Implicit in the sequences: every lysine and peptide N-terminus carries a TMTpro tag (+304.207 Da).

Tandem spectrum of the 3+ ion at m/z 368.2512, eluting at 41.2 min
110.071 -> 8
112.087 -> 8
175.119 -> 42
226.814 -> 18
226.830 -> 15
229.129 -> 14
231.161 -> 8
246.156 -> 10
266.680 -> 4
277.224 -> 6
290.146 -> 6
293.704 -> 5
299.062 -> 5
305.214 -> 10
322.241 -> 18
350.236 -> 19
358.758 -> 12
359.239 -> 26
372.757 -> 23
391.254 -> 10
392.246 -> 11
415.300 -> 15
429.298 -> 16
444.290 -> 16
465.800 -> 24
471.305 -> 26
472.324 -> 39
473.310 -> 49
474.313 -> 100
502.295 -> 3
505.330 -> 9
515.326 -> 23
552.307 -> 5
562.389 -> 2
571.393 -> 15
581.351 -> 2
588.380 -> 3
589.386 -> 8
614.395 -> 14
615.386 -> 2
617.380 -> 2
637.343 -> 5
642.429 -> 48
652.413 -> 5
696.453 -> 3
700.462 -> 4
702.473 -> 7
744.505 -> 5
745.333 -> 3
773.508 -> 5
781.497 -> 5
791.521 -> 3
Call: RAVLIAR (95%)
Modified residues: only the fixed ones
Chemical formula: C43[13C]7H92N14[15N]2O11
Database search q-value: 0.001
Neutral mass: 1101.732 Da
Order taken from the database: none
Peak identities: 112.087 = imm R-NH3; 175.119 = y1; 229.129 = y2-NH3; 231.161 = b1 2+; 246.156 = y2; 266.680 = b2 2+; 305.214 = whole tag; 359.239 = y3; 372.757 = b4 2+; 429.298 = b5 2+; 472.324 = y4; 515.326 = b2-NH3; 571.393 = y5; 614.395 = b3-NH3; 642.429 = y6; 744.505 = b4

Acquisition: Digestion protease: trypsin. The instrument was Orbitrap Fusion Lumos.